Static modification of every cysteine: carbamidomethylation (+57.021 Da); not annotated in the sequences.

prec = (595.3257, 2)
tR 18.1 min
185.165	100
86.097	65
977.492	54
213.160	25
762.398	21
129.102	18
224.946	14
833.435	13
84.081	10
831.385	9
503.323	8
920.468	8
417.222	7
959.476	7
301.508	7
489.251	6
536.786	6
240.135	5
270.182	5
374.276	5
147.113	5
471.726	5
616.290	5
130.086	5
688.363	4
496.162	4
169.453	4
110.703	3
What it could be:
1. VIGSAGSDEKVK, high, 99%
Modifications: none
Molecular formula: C50H88N14O19
Calculated monoisotopic mass: 1188.6350 Da
Mass error: +1.5 ppm
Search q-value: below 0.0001
Protein: NADP-dependent oxidoreductase (OGH68_10940, A0ABY6I5E0)
Location: 178-189
Organism: Streptomyces peucetius
Neutral mass: 1188.637 Da
Fragment annotation:
m/z 147.113: y1
m/z 374.276: y3
m/z 503.323: y4
m/z 762.398: y7
m/z 833.435: y8
m/z 417.222: y8²⁺
m/z 920.468: y9
m/z 977.492: y10
m/z 489.251: y10²⁺
m/z 213.160: b2
m/z 270.182: b3
m/z 129.102: y1-H2O
m/z 130.086: y1-NH3
m/z 959.476: y10-H2O
m/z 536.786: y11-H2O²⁺
m/z 185.165: a2
m/z 84.081: imm. K-NH3
m/z 86.097: imm. L/I

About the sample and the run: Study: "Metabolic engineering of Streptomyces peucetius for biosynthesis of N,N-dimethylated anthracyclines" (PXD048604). Sample: Streptomyces peucetius subsp. caesius. Proteins were subjected to digestion with trypsin. Measured on Q Exactive HF (HCD).